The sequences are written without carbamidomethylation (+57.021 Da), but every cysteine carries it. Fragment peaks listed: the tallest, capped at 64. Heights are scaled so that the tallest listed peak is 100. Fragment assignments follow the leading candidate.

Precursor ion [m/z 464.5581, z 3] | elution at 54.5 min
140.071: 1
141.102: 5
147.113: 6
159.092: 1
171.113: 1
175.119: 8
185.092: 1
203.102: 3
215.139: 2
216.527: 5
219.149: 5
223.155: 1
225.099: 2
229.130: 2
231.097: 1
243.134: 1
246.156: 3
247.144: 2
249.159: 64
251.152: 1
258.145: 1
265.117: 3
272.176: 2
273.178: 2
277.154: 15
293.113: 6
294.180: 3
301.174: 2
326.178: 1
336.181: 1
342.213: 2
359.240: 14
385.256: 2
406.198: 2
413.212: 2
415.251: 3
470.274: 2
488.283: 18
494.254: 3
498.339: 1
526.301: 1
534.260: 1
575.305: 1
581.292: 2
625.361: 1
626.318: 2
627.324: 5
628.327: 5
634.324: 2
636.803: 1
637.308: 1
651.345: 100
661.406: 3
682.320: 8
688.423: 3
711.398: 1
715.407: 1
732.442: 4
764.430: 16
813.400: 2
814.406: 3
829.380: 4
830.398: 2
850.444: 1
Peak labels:
147.113: y(1) +K
294.180: y(2) +F
850.444: y(6)
494.254: y(7)²⁺ +H
581.292: y(9)²⁺ +SS
231.097: b(2) +TE
277.154: y(2)-NH3
636.803: y(10)-H2O²⁺
203.102: a(2)
159.092: immonium W
637.308: y(10)-H2O²⁺ 13C
Hits:
#1 TESSHEQWLFK | 90%
Modified residues: none | Theoretical neutral mass: 1390.6517 Da | Precursor mass error: +0.5 ppm | Explained intensity: 10% | Residues the ladder does not order: T1-E2, E6-L9
Likely interfering peptide: YLYEIAR [z=2] - y(1) 175.119, y(2) 246.156, y(3) 359.240, y(4) 488.283, y(5) 651.345, y(6) 764.430

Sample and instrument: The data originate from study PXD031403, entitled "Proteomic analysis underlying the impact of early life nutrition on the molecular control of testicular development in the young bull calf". Sample: Bos taurus. Conditions of this sample: material: testes parenchyma. Proteins were subjected to digestion with trypsin. Instrument = Q Exactive; fragmentation = HCD.